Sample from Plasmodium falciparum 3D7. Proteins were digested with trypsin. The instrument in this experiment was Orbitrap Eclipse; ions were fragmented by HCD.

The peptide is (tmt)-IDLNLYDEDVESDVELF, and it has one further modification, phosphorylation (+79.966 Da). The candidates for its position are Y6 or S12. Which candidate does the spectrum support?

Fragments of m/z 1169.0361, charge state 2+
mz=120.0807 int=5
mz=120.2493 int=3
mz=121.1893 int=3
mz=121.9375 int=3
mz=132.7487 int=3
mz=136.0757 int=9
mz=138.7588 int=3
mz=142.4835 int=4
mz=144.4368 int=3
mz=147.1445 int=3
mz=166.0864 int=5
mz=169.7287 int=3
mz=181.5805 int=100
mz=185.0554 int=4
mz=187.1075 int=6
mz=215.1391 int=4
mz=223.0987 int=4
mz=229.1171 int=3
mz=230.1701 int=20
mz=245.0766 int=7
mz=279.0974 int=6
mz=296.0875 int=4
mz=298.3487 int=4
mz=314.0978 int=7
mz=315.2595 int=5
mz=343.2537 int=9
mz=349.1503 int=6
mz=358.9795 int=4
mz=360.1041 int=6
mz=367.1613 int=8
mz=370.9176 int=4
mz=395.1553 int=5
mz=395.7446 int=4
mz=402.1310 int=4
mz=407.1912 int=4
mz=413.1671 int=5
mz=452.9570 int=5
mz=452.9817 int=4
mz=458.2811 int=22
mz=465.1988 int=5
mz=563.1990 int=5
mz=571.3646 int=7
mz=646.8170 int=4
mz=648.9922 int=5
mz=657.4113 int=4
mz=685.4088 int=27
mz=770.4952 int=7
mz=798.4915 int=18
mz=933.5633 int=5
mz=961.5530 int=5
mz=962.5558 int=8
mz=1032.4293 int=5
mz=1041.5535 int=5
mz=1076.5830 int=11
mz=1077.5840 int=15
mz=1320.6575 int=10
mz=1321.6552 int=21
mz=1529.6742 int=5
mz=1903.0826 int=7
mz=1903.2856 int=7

ion(s): b6 at 961.5530, b7 at 1076.5830 and b9 at 1320.6575 | fits: S12 | does not fit: Y6. Assigned site S12: (tmt)-IDLNLYDEDVES(ph)DVELF.

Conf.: very high
Identified fragments: 120.08: F immonium | 136.08: Y immonium | 166.09: y1 | 230.17: cleaved tag | 315.26: a1 | 343.25: b1 | 360.10: int. DED | 458.28: b2 | 571.36: b3 | 657.41: a4 | 685.41: b4 | 770.50: a5 | 798.49: b5 | 933.56: a6 | 961.55: b6 | 1076.58: b7 | 1320.66: b9